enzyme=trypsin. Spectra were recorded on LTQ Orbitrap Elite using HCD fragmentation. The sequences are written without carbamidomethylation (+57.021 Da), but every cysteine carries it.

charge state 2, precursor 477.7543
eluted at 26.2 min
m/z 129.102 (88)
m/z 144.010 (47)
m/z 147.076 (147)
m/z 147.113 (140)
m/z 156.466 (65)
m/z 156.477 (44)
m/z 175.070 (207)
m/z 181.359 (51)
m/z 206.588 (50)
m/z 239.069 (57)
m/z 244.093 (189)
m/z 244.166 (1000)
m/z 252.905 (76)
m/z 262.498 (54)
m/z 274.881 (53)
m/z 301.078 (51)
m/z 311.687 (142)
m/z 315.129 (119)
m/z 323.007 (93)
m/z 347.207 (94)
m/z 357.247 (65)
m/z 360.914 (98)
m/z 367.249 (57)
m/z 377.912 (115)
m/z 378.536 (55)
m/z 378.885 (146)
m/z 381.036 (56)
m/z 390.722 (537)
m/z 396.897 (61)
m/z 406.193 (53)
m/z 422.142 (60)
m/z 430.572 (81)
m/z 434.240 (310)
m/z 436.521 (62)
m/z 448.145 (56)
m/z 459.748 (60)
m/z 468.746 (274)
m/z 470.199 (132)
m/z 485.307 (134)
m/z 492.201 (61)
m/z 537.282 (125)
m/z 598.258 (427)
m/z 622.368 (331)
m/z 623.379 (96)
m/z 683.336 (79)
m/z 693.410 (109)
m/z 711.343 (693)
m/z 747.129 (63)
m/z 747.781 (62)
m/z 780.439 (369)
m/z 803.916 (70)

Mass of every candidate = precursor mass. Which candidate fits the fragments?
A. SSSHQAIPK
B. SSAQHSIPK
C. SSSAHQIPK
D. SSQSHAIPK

The answer is C. Matching b and y ions: 11 for A, 9 for B, 15 for C and 9 for D.

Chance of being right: 99%
Peak labels:
m/z 244.166: y2
m/z 711.343: b7
m/z 390.722: y7^2
m/z 598.258: b6
m/z 780.439: y7
m/z 622.368: y5
m/z 434.240: y8^2
m/z 468.746: precursor-H2O^2
m/z 175.070: b2
m/z 244.093: b3-H2O
m/z 147.076: a2
m/z 311.687: y5^2
m/z 147.113: y1
m/z 485.307: y4
m/z 470.199: b5
m/z 315.129: b4-H2O
m/z 693.410: y6
m/z 347.207: y6^2
m/z 129.102: y1-H2O
m/z 357.247: y3